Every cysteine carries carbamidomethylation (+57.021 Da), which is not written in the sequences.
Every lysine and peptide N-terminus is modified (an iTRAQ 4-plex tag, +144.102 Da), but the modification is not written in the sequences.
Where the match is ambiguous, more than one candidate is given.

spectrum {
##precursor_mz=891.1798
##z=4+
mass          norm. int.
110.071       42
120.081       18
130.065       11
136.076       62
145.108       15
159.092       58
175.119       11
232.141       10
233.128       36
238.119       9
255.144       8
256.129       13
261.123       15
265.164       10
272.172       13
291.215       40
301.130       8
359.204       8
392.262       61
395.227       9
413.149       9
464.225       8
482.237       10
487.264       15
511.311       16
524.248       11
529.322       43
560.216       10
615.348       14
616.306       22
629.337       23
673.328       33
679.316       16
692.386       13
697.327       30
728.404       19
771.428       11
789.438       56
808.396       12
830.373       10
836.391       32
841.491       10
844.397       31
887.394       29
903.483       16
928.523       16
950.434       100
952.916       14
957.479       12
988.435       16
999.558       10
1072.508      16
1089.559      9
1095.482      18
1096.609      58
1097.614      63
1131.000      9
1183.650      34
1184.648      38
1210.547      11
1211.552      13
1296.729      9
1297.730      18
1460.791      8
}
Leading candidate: SYSSQFLDTYDAHNMAVDAVLWNPYHTK
Match probability: 99%
Other contenders: nothing close
Modified residues: only the fixed ones
Formula: C156[13C]6H233N39[15N]2O48S
Theoretical neutral mass: 3560.6914 Da
Matched intensity: 54%
Backbone bonds with an ion: 19 of 27
Protein match: Dynein axonemal intermediate chain 1 (Dnai1, Q8C0M8)
Residues: 528-555
Ion assignments:
- 136.076: immonium Y
- 392.262: y2
- 159.092: immonium W
- 789.438: y5
- 529.322: y3
- 110.071: immonium H
- 291.215: y1
- 233.128: int(PY-28)
- 844.397: b6
- 697.327: b5
- 887.394: b14^2
- 1095.482: b18^2
- 120.081: immonium F
- 988.435: b16^2
- 1072.508: b8
- 679.316: b5-18
- 903.483: y6
- 511.311: y3-18
- 145.108: intact tag
- 261.123: int(PY)
- 952.916: b15^2
- 692.386: y4
- 957.479: b7
- 771.428: y5-18
- 830.373: b13^2
- 265.164: y3^2
- 232.141: b1
- 482.237: b3
- 395.227: y5^2
- 1131.000: b19^2
- 1089.559: y7
- 464.225: b3-18
- 301.130: int(WN)

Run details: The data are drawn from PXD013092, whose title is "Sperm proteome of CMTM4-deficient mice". Species: Mus musculus. The sample: material: sperm; itraq mix: Cmtm4 knockout and wild type. For digestion, trypsin was used. MS used: Q Exactive.